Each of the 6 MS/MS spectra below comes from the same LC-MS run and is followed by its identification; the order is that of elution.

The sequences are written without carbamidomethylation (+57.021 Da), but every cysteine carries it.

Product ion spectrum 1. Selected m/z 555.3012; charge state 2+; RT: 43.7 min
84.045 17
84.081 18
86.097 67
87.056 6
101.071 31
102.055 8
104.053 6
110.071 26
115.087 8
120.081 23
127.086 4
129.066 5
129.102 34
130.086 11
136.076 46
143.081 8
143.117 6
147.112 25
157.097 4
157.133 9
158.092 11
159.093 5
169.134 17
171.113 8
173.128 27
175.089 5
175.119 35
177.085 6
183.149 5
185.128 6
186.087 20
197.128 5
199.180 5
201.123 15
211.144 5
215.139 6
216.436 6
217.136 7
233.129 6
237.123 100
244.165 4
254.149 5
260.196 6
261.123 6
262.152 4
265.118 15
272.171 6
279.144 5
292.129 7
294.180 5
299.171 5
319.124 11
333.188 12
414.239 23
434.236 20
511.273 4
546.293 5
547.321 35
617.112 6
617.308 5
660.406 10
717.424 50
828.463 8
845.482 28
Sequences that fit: {"TYQGILTASR": "99%"}
Mods: none
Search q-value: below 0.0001
Precursor neutral mass: 1108.588 Da
Identified fragments: {"237.123": "a2", "86.097": "L/I immonium", "717.424": "y7", "136.076": "Y immonium", "547.321": "y5", "175.119": "y1", "101.071": "Q immonium", "845.482": "y8", "414.239": "y8-H2O(2+)", "186.087": "internal-QG", "434.236": "y4", "84.045": "Q-NH3 immonium", "265.118": "b2", "333.188": "y3", "158.092": "y1-NH3", "660.406": "y6", "828.463": "y8-NH3", "171.113": "internal-GI", "292.129": "internal-YQ", "143.117": "internal-GI-CO", "215.139": "internal-LT", "197.128": "internal-LT-H2O", "546.293": "p-H2O(2+)", "299.171": "internal-QGI", "262.152": "y2"}

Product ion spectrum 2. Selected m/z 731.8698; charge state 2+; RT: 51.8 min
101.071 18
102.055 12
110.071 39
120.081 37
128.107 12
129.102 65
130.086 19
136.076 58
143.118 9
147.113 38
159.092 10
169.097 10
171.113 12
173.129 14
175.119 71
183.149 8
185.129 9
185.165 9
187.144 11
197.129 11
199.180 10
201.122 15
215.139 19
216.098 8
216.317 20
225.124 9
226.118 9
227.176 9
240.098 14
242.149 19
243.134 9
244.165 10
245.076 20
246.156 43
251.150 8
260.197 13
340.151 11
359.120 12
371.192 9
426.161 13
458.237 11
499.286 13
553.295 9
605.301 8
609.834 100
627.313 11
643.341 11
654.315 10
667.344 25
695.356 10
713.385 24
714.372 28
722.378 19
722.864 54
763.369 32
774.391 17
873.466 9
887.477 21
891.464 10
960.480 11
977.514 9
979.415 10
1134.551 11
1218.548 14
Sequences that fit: {"EDIQSVMTEVRR": "90%"}
Mods: none
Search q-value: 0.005
Precursor neutral mass: 1461.725 Da
Identified fragments: {"609.834": "y10(2+)", "175.119": "y1", "722.864": "p-H2O(2+)", "667.344": "y11(2+)", "245.076": "b2", "101.071": "Q immonium", "774.391": "y6-NH3", "102.055": "a1", "643.341": "y5-NH3", "960.480": "y8-NH3", "340.151": "b3-H2O", "654.315": "b6-H2O", "873.466": "y7-NH3", "977.514": "y8", "553.295": "y9(2+)"}

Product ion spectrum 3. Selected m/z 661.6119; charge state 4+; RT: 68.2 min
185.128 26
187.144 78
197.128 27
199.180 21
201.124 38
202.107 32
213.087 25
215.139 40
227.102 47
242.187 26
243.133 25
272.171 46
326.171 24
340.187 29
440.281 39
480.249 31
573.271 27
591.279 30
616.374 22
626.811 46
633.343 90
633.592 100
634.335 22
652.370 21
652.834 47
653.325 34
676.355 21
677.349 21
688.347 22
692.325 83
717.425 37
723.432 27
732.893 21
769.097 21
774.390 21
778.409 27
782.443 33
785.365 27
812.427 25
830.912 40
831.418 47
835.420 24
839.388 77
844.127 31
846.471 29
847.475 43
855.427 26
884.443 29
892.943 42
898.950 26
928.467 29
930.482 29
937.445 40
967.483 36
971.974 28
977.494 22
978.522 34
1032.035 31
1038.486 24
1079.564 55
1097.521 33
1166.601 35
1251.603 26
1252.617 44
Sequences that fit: {"LPELKPVDKESEVVLKFPDGFEK": "90%"}
Mods: none
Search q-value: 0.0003
Precursor neutral mass: 2642.418 Da
Identified fragments: {"633.592": "y22(4+) isotope", "633.343": "y22(4+)", "692.325": "y6", "839.388": "y7", "967.483": "y8", "782.443": "b14(2+)", "480.249": "y4", "1032.035": "y18(2+)", "844.127": "y22(3+)", "340.187": "b3", "812.427": "y14(2+)", "732.893": "b13(2+)"}

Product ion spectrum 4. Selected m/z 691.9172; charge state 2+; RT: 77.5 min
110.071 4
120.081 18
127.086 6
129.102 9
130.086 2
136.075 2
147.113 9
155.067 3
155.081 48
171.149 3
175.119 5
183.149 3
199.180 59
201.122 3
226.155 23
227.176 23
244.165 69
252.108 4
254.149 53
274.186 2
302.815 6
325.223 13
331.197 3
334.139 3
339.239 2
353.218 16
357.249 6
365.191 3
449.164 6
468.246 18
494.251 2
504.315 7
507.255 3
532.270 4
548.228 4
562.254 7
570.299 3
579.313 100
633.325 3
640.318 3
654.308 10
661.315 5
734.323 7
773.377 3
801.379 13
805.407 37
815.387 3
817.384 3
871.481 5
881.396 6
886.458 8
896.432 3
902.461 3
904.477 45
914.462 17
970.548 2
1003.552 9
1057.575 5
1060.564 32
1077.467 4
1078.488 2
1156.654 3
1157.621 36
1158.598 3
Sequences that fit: {"LLVSVLEQGLSPK": "99%"}
Mods: none
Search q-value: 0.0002
Precursor neutral mass: 1381.820 Da
Identified fragments: {"244.165": "y2", "199.180": "a2", "226.155": "y2-H2O", "227.176": "b2", "129.102": "y1-H2O", "147.113": "y1", "1057.575": "y10", "871.481": "y8", "1156.654": "y11", "331.197": "y3", "970.548": "y9", "130.086": "y1-NH3"}
Another precursor seems to contribute: HNIQFSSFDIFSDEEVR (3+, m/z 690.66): y1 175.119, b2 252.108, y2 274.186, b3 365.191, y4 532.270, b5 640.318, y7 881.396

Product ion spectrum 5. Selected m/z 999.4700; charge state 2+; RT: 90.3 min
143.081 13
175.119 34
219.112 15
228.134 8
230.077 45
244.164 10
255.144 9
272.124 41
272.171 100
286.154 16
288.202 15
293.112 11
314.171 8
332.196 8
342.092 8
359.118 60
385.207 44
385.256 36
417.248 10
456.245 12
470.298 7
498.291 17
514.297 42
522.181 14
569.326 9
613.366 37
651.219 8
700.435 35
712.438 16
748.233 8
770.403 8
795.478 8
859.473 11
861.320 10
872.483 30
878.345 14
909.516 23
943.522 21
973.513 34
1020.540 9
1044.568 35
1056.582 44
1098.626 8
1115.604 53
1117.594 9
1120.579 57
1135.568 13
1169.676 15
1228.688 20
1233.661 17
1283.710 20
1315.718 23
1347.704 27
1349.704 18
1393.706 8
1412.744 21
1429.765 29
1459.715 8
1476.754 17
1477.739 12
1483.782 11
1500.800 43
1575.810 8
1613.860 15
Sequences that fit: {"NDEYENLFNM(ox)VVEIPR": "99%"}
Mods: oxidation on M10
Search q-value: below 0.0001
Precursor neutral mass: 1996.925 Da
Identified fragments: {"272.171": "y2", "359.118": "b3", "1120.579": "y9", "230.077": "b2", "1056.582": "y9-CH4SO", "514.297": "y4", "613.366": "y5", "385.256": "y3", "973.513": "y8", "175.119": "y1", "1347.704": "y11", "909.516": "y8-CH4SO", "1412.744": "y12-CH4SO", "1283.710": "y11-CH4SO", "1233.661": "y10", "1476.754": "y12", "712.438": "y6", "522.181": "b4", "878.345": "b7", "293.112": "internal-EY", "859.473": "y7", "861.320": "b7-NH3", "255.144": "y2-NH3", "228.134": "internal-NL", "1575.810": "y13-CH4SO", "342.092": "b3-NH3", "748.233": "b6-NH3", "1459.715": "y12-NH3", "651.219": "b5"}
Another precursor seems to contribute: AAELIANSLATAGDGLIELR (2+, m/z 999.55): b2 143.081, b3 272.124, y2 288.202, b4 385.207, y3 417.248, b5 498.291, b6 569.326, y6 700.435, b8 770.403, y8 872.483, y9 943.522, y10 1044.568, y11 1115.604, y12 1228.688, y13 1315.718, y14 1429.765, y15 1500.800

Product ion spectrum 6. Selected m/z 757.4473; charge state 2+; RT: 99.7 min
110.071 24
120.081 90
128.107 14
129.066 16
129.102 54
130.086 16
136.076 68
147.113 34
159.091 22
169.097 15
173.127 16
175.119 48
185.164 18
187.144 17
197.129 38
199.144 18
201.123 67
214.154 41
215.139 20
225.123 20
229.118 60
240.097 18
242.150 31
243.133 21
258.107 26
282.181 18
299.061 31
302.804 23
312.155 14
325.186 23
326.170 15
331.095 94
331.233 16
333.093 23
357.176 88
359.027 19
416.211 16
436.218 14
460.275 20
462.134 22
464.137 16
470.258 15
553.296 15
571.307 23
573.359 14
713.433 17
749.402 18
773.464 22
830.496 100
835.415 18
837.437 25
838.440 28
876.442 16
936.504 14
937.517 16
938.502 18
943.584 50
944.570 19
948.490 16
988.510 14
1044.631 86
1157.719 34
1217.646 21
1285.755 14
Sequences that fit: {"VEQLTLGSLLEALK": "99%"}
Mods: none
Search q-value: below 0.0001
Precursor neutral mass: 1512.880 Da
Identified fragments: {"830.496": "y8", "357.176": "b3", "1044.631": "y10", "201.123": "a2", "229.118": "b2", "129.102": "y1-H2O", "943.584": "y9", "147.113": "y1", "1157.719": "y11", "571.307": "b5", "773.464": "y7", "460.275": "y4", "331.233": "y3", "130.086": "y1-NH3", "553.296": "b5-H2O", "470.258": "b4", "573.359": "y5", "1285.755": "y12"}

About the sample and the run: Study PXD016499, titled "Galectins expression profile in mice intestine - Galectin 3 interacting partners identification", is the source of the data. Origin (species): Mus musculus. The study asks whether glycolipid- and galectin-driven (GL-Lect) endocytosis operates in mouse intestinal enterocytes. Galectins in jejunum enterocyte lysates were enriched with lactose beads and identified by MS. His-tagged galectin-3 bound to jejunum (versus PBS alone) was pulled down with Ni-NTA to identify its binding partners. Jejunum enterocyte lysates (Triton X-100/NP40); lactose-agarose pull-down with on-bead trypsin/LysC digestion, or Gal3-His Ni-NTA pull-down, SDS-PAGE band, in-gel digestion, StageTip desalting; nanoLC-MS/MS on Q Exactive HF-X or Orbitrap Fusion. Experimental condition: strain: C57BL/6; material: jejunum enterocytes. The proteins had been digested by trypsin. The data were collected using HCD fragmentation.